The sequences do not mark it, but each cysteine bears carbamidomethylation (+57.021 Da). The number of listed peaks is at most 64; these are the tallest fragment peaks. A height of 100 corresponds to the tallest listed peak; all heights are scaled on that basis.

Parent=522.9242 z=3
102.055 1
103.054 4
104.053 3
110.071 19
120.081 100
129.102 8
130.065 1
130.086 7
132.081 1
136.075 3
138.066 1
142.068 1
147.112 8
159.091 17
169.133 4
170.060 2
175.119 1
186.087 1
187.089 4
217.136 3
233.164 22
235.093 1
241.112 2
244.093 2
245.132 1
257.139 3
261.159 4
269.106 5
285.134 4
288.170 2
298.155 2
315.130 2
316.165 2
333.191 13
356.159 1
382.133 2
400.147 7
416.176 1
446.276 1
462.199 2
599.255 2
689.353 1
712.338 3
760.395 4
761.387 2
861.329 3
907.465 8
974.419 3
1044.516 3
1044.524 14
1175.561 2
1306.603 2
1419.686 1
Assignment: FLMMHFANEIWK (99%)
PTMs: none | Formula: C75H107N17O16S2 | Precursor mass error: -1.0 ppm | Intensity explained: 85% | Backbone bonds with an ion: 10 of 11
Identified fragments: {"120.081": "imm. F", "233.164": "a2", "110.071": "imm. H", "159.091": "imm. W", "1044.524": "y8", "333.191": "y2", "907.465": "y7", "147.112": "y1", "129.102": "y1-H2O", "130.086": "y1-NH3", "400.147": "int(MMH)", "269.106": "int(MH)", "285.134": "int(HF)", "760.395": "y6", "261.159": "b2", "104.053": "imm. M", "217.136": "int(LM-CO)", "257.139": "int(HF-CO)", "1306.603": "y10", "315.130": "int(ANE)", "316.165": "y2-NH3", "244.093": "int(NE)", "462.199": "int(FANE)", "241.112": "int(MH-CO)", "1175.561": "y9", "1419.686": "y11", "245.132": "int(LM)", "446.276": "y3", "102.055": "imm. E", "689.353": "y5", "416.176": "int(MHF)", "186.087": "int(AN)"}

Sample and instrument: Enzyme used for proteolysis: trypsin. The spectra were recorded on Q Exactive. Fragment m/z values are singly charged equivalents where a charge could be assigned, and as recorded otherwise.